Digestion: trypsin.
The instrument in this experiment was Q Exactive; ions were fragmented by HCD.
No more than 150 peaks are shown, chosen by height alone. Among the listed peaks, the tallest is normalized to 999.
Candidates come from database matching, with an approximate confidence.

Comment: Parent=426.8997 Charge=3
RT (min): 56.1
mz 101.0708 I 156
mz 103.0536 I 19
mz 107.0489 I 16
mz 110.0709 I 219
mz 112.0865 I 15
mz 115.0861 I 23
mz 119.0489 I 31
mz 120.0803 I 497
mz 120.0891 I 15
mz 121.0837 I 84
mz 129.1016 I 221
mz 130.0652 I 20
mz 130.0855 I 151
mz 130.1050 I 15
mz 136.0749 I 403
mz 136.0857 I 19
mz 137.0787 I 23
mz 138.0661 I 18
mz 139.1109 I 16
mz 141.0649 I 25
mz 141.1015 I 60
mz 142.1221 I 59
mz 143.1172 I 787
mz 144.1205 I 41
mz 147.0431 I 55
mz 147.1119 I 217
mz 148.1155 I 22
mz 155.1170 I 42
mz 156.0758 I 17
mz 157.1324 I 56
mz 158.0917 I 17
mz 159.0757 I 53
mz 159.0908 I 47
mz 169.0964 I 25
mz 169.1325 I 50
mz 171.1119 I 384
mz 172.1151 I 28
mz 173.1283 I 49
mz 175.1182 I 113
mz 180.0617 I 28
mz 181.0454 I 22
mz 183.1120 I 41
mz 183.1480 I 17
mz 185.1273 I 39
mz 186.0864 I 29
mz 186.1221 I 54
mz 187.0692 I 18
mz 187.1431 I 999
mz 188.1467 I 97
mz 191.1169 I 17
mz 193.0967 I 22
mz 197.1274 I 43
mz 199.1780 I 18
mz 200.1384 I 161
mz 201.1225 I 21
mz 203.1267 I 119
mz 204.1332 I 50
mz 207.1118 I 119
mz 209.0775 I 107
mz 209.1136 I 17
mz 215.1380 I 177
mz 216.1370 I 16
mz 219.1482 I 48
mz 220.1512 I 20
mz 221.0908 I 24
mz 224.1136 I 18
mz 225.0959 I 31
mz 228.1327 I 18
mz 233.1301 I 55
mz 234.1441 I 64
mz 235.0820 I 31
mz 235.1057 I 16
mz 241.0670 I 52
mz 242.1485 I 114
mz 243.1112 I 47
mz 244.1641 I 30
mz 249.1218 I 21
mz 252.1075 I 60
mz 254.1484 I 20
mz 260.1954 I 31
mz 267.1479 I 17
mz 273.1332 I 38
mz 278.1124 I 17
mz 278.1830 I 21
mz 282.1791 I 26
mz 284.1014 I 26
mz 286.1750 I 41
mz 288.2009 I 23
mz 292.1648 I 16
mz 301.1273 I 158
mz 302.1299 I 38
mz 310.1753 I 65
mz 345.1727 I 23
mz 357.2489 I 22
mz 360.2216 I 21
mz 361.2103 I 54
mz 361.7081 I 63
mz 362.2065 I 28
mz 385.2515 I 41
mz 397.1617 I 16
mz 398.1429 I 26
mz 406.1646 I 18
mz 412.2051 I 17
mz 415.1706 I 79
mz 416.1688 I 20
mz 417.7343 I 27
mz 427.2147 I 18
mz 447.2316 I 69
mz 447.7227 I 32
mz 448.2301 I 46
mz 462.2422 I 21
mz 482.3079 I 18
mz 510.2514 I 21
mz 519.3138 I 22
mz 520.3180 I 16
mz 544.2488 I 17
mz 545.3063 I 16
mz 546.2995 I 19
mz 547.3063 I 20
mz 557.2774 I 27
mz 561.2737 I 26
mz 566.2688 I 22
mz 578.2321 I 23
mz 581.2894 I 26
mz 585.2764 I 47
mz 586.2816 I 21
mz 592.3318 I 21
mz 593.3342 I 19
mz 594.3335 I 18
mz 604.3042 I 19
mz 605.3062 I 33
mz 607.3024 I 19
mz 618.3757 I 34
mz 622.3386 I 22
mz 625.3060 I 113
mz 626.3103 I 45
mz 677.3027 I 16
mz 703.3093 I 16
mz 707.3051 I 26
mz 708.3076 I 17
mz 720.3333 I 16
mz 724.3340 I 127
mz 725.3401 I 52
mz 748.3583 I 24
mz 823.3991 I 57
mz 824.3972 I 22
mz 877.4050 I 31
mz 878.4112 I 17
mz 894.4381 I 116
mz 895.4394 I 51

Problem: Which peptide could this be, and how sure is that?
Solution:
1. TLAVAVYNHYK, firm

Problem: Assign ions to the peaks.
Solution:
- a2, 187.1431
- imm Y, 136.0749
- y1-H2O, 129.1016
- imm H, 110.0709
- y1, 147.1119
- b2, 215.1380
- y1-NH3, 130.0855
- y5, 724.3340
- y7, 894.4381
- AVA internal, 242.1485
- a2 isotope, 188.1467
- YNH internal, 415.1706
- y3, 447.2316
- y2, 310.1753
- y6, 823.3991
- y5 isotope, 725.3401
- y7 isotope, 895.4394
- b2-H2O, 197.1274
- b3, 286.1750
- y7++, 447.7227
- y7-NH3, 877.4050
- y5-NH3, 707.3051
- y4, 561.2737
- imm Y isotope, 137.0787
- YNHY internal, 578.2321
- y6 isotope, 824.3972
- y1 isotope, 148.1155
- y4-NH3, 544.2488
- y7-NH3 isotope, 878.4112
- y5-NH3 isotope, 708.3076
- y6++, 412.2051
- y2-H2O, 292.1648
- y1-H2O isotope, 130.1050

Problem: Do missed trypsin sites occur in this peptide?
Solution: Missed cleavages: none.

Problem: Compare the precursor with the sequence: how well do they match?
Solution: The calculated m/z is 426.8996, so the error is +0.4 ppm.

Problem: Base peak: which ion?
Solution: The ion at m/z 187.1431 is a2, corresponding to the first 2 residues (TL), charge 1+, minus CO.